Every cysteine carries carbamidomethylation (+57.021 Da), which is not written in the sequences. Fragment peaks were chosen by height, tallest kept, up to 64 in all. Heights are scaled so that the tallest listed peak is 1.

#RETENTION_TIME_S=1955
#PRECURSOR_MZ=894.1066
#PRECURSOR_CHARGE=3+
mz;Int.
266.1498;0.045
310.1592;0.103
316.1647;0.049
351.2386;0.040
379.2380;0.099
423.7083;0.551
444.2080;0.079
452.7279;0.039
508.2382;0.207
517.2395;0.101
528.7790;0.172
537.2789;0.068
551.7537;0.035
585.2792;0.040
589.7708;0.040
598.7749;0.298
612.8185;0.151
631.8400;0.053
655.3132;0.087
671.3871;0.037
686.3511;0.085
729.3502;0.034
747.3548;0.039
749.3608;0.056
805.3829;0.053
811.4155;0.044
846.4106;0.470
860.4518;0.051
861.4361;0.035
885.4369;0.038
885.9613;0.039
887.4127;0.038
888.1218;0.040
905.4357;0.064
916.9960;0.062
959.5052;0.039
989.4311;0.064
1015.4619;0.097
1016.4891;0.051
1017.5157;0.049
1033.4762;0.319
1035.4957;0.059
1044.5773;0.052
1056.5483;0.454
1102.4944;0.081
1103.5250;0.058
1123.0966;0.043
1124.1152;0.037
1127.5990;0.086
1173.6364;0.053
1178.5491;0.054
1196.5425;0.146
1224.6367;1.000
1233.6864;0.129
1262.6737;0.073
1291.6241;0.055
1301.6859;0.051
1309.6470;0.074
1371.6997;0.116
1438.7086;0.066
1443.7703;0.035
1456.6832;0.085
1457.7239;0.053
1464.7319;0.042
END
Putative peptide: YK[Biotin]AGTGTQYLFPAPLPPDQYAR, probability 0.50
Observed mass: 2679.298 Da
Peak assignments: 266.1498 internal-PAP | 316.1647 internal-FPA | 423.7083 y7(2+) | 444.2080 b7-H2O(2+) | 508.2382 b8-H2O(2+) | 517.2395 b8(2+) | 528.7790 y9(2+) | 537.2789 y4 | 589.7708 b9-H2O(2+) | 598.7749 b9(2+) | 612.8185 y11(2+) | 655.3132 b10(2+) | 686.3511 y12(2+) | 729.3502 b5-H2O | 747.3548 b5 | 749.3608 y6 | 846.4106 y7 | 861.4361 b14(2+) | 887.4127 b7-H2O | 888.1218 prec-H2O(3+) | 905.4357 b7 | 959.5052 y8 | 1015.4619 b8-H2O | 1033.4762 b8 | 1056.5483 y9 | 1127.5990 y10 | 1178.5491 b9-H2O | 1196.5425 b9 | 1224.6367 y11 | 1291.6241 b10-H2O | 1309.6470 b10 | 1371.6997 y12 | 1438.7086 b11-H2O | 1456.6832 b11

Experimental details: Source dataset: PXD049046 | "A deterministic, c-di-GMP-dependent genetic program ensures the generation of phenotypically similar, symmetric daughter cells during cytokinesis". Taxon: Myxococcus xanthus. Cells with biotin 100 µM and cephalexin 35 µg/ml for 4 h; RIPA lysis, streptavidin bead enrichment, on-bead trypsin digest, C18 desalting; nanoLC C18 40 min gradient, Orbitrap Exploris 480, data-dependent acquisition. Conditions of this sample: material: cells; treatment: biotin 100 µM and cephalexin 35 µg/ml; time: 4 h; medium: 1% CTT liquid medium; extract: streptavidin enrichment of biotinylated proteins, on-bead tryptic digest. The digesting enzyme was trypsin. The measurements used Orbitrap Exploris 480 as the mass spectrometer and HCD for fragmentation.